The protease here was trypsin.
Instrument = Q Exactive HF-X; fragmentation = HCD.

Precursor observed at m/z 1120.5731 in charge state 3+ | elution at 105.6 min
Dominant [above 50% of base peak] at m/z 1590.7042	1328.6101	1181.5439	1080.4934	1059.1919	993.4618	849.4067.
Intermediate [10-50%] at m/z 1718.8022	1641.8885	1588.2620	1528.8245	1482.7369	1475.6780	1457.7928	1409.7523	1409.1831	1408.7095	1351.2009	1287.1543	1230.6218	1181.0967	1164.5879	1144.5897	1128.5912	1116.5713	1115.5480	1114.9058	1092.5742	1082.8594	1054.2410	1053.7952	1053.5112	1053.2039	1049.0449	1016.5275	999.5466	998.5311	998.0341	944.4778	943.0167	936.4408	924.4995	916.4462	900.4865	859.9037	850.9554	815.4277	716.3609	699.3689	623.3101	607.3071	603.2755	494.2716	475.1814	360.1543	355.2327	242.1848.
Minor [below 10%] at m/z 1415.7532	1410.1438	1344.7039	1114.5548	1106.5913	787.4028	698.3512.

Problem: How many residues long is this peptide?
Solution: 30 residues in total.

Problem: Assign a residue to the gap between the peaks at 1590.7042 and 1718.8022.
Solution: Gap 128.0980: lysine (K), residue mass 128.0950.

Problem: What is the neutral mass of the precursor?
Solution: It is 3358.697 Da, since (m/z − 1.00728) × 3 gives that value.

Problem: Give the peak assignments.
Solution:
| m/z | ion |
|---|---|
| 1181.5439 | y11 |
| 1059.1919 | y28³⁺ |
| 1328.6101 | y12 |
| 1080.4934 | y10 |
| 1590.7042 | y14 |
| 849.4067 | y7 |
| 993.4618 | y9 |
| 475.1814 | int(PDFD) |
| 1475.6780 | y13 |
| 603.2755 | int(PDFDK) |
| 900.4865 | b8 |
| 936.4408 | y8 |
| 1718.8022 | y15 |
| 859.9037 | y15²⁺ |
| 1230.6218 | y22²⁺ |
| 943.0167 | b17²⁺ |
| 1287.1543 | y23²⁺ |
| 716.3609 | int(PDFDKI) |
| 999.5466 | b9 |
| 1128.5912 | b10 |
| 1114.9058 | precursor-NH3³⁺ |
| 699.3689 | b13-H2O²⁺ |
| 916.4462 | y16²⁺ |
| 494.2716 | y4 |
| 1408.7095 | y25²⁺ |
| 360.1543 | int(PDF) |
| 1351.2009 | y24²⁺ |
| 1116.5713 | y20²⁺ |
| 1641.8885 | b15 |
| 1181.0967 | y21²⁺ |
| 1528.8245 | b14 |
| 242.1848 | int(KI) |
| 623.3101 | y5 |
| 1415.7532 | b13 |
| 1114.5548 | precursor-H2O³⁺ |
| 787.4028 | b7 |

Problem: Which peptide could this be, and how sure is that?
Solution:
1. LAPDFDKIVESLSLLKDFFTSGSPEETAFR [almost certain, 99%]